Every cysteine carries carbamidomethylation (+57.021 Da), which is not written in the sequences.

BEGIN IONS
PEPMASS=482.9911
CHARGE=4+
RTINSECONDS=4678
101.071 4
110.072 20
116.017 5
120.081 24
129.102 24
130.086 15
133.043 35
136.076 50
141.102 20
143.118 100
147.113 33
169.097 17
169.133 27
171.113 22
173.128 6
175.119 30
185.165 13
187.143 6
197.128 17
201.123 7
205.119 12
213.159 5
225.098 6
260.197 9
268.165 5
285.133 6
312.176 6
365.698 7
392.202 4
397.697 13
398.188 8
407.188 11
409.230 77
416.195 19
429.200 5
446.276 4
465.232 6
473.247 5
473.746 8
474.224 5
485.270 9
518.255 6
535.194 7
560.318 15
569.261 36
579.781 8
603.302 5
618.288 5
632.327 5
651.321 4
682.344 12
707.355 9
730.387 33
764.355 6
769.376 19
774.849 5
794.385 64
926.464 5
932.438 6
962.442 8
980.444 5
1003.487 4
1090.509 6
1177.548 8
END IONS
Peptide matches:
#1 APVIFSHSSAYSLCPHR (99%)
Chemical formula: C86H129N25O24S; Error: -0.5 ppm; Share of listed intensity explained: 42%; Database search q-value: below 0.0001; Source protein: Dipeptidase 1 (Dpep1, P31428); Protein's organism: Mus musculus; Observed mass: 1927.935 Da; Residues the ladder does not order: F5-H7
Interpreted peaks: 175.12 (y1 +R), 312.18 (y2 +H), 409.23 (y3 +P), 205.12 (y3²⁺), 569.26 (y4 +C), 285.13 (y4²⁺), 682.34 (y5 +L), 769.38 (y6 +S), 932.44 (y7 +Y), 1003.49 (y8 +A), 1090.51 (y9 +S), 1177.55 (y10 +S), 774.85 (y13²⁺ +FSH), 465.23 (y16⁴⁺ +PVI), 169.10 (b2 +AP), 268.17 (b3 +V), 926.46 (b9), 392.20 (y3-NH3), 141.10 (a2), 110.07 (imm(H)), 120.08 (imm(F)), 133.04 (imm(C(cam))), 136.08 (imm(Y))
Probable second peptide in the scan: GLSM[Oxidation]NWLK, 2+, precursor 482.75. Ions: 147.11 (y1), 171.11 (b2), 260.20 (y2), 446.28 (y3), 560.32 (y4), 707.36 (y5), 794.39 (y6)

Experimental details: Sample source (organism): Mus musculus. Sample conditions: genotype: wild type; material: heart; extract: integral membrane fraction (carbonate-extracted); time: adult. Proteins were proteolysed with trypsin.